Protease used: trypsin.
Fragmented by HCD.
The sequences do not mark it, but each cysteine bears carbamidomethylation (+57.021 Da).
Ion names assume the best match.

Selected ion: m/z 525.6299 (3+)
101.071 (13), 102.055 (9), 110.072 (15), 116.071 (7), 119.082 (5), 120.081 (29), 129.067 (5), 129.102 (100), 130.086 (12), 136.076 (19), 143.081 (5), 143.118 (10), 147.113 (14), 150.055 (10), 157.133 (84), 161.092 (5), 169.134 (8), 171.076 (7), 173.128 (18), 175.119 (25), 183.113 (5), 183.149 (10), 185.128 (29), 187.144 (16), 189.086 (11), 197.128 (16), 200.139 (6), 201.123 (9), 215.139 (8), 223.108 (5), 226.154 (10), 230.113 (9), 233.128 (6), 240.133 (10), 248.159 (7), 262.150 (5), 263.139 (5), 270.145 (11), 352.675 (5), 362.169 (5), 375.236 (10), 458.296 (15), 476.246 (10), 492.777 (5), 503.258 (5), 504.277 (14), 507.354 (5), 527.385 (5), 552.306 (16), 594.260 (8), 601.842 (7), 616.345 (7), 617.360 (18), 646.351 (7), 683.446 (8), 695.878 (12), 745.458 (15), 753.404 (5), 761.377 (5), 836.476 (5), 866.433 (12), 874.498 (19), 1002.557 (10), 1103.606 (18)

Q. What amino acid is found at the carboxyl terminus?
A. Arginine, R.

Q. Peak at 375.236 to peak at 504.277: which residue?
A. They sit 129.041 apart, and that matches glutamate (E) (residue mass 129.043).

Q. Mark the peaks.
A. y1+ (175.12); y2+ (262.15); y3+ (375.24); y4+ (504.28); y5+ (617.36); y6+ (745.46); y7+ (874.50); y8+ (1002.56); y9+ (1103.61); y9++ (552.31); y10++ (601.84); y12++ (695.88); b2+ (185.13); y8-H2O++ (492.78); a2+ (157.13); immonium Q (101.07); immonium E (102.06)

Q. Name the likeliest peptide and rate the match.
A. ALSTVTQEKLELSR
Reliability: 0.99

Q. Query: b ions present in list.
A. b2.

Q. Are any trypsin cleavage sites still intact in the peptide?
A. The chain stayed uncut after K9, which makes 1.

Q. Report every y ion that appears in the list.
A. y1, y2, y3, y4, y5, y6, y7, y8, y9, y10 and y12.